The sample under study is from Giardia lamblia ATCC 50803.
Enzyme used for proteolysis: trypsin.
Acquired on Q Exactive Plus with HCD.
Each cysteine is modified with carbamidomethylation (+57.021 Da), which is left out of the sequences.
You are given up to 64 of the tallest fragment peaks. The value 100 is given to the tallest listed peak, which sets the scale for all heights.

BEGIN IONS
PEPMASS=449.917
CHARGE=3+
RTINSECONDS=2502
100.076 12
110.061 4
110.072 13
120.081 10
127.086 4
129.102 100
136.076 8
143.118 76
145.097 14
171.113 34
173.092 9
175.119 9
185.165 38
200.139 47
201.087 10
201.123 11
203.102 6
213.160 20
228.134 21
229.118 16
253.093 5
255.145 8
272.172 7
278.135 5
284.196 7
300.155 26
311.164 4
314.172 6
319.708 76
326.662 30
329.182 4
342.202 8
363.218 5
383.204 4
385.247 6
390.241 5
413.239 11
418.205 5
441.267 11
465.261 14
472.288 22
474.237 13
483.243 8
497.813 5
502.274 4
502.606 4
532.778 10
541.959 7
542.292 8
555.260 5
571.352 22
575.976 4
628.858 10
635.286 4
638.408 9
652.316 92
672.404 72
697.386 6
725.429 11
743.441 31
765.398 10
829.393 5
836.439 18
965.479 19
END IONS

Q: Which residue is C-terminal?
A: That is arginine (R).

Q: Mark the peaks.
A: 175.119 -> y1, 418.205 -> y3, 555.260 -> y4, 278.135 -> y4 2+, 652.316 -> y5, 326.662 -> y5 2+, 765.398 -> y6, 383.204 -> y6 2+, 836.439 -> y7, 965.479 -> y8, 483.243 -> y8 2+, 532.778 -> y9 2+, 171.113 -> b2, 284.196 -> b3, 635.286 -> y5-NH3, 474.237 -> y8-H2O 2+, 143.118 -> a2, 300.155 -> int VEA, 314.172 -> int EAL, 342.202 -> int IVE, 413.239 -> int IVEA, 441.267 -> int VIVE, 110.072 -> imm H

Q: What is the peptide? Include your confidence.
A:
1. AVIVEALPHNER - 99%